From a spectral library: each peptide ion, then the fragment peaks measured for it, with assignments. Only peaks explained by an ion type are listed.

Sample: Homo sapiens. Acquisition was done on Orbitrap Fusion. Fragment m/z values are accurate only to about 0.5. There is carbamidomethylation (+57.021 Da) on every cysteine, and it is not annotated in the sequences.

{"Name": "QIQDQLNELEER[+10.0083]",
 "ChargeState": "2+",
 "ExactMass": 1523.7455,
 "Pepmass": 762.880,
 "msms": [[185.07, 49, "y1"], [214.12, 85, "a2"], [224.15, 31, "b2-H2O"], [242.12, 26, "b2"], [314.13, 43, "y2"], [352.14, 17, "b3-H2O"], [353.17, 46, "b3-NH3"], [354.10, 12, "b3-NH3 13C"], [425.25, 12, "y3-H2O"], [443.16, 25, "y3"], [467.23, 23, "b4-H2O"], [468.22, 33, "b4-NH3"], [485.18, 14, "b4"], [556.25, 36, "y4"], [595.25, 10, "b5-H2O"], [633.44, 24, "y10-H2O^2"], [668.29, 11, "y5-NH3"], [685.33, 28, "y5"], [686.36, 10, "y5 13C"], [708.37, 9, "b6-H2O"], [753.99, 95, "p-H2O^2"], [799.41, 95, "y6"], [800.32, 25, "y6 13C"], [912.43, 63, "y7"], [913.37, 35, "y7 13C"], [1040.47, 66, "y8"], [1041.47, 27, "y8 13C"], [1155.50, 80, "y9"], [1156.49, 52, "y9 13C"], [1265.54, 13, "y10-H2O"], [1283.57, 100, "y10"], [1284.56, 64, "y10 13C"]]}
Probability correct: 0.99

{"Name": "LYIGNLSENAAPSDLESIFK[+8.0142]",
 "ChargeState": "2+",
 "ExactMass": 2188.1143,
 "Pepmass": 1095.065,
 "msms": [[249.14, 28, "a2"], [277.14, 33, "b2"], [284.19, 5, "y2-H2O"], [285.15, 17, "y2-NH3"], [302.18, 15, "y2"], [390.23, 5, "b3"], [398.26, 9, "y3-NH3"], [502.35, 18, "y4"], [533.26, 6, "a5"], [544.24, 15, "b5-NH3"], [561.33, 11, "b5"], [613.36, 6, "y5-H2O"], [631.32, 11, "y5"], [646.32, 5, "a6"], [657.33, 7, "b6-NH3"], [674.35, 7, "b6"], [744.37, 21, "y6 or b7-NH3"], [859.42, 6, "y7"], [946.45, 6, "y8"], [1025.56, 8, "y9-H2O"], [1043.51, 100, "y9"], [1044.52, 44, "y9 13C"], [1114.54, 40, "y10"], [1115.52, 19, "y10 13C"], [1146.53, 5, "b11"], [1185.53, 22, "y11"], [1186.51, 11, "y11 13C"], [1299.60, 24, "y12"], [1300.60, 11, "y12 13C"], [1428.61, 16, "y13 or b14-NH3"], [1498.66, 6, "y14-NH3"], [1515.63, 35, "y14"], [1516.60, 25, "y14 13C"], [1628.69, 7, "y15"]]}
Probability correct: 0.99

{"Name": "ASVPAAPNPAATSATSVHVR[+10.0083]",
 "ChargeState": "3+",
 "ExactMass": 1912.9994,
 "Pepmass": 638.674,
 "msms": [[159.10, 21, "b2"], [167.06, 17, "y1-H2O"], [185.10, 31, "y1"], [240.14, 91, "b3-H2O"], [284.17, 22, "y2"], [421.30, 24, "y3"], [520.28, 19, "y4"], [594.93, 30, "b14-H2O^2 or y12-H2O^2"], [603.96, 76, "y12^2 or b14^2"], [607.33, 33, "y5"], [708.39, 56, "y6"], [779.41, 50, "y7"], [866.40, 72, "y8"], [867.45, 21, "y8 13C"], [967.49, 83, "y9"], [968.52, 39, "y9 13C"], [1020.54, 19, "y10-H2O or a12"], [1038.48, 86, "y10"], [1039.46, 44, "y10 13C"], [1109.54, 28, "y11"], [1206.56, 100, "y12 or b14"], [1417.67, 25, "y14"]]}
Probability correct: 0.99

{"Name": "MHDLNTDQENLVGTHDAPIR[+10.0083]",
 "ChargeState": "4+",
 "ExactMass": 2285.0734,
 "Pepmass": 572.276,
 "msms": [[185.12, 70, "y1"], [241.03, 28, "a2"], [269.07, 44, "b2"], [359.72, 52, "y6^2"], [384.15, 55, "b3"], [395.24, 25, "y3"], [466.32, 83, "y4"], [488.37, 87, "y9^2"], [581.29, 54, "y5"], [582.27, 27, "y5 13C"], [611.26, 31, "b5"], [718.40, 32, "y6"], [876.44, 100, "y8"], [877.43, 46, "y8 13C"], [975.45, 52, "y9"]]}
Probability correct: 0.99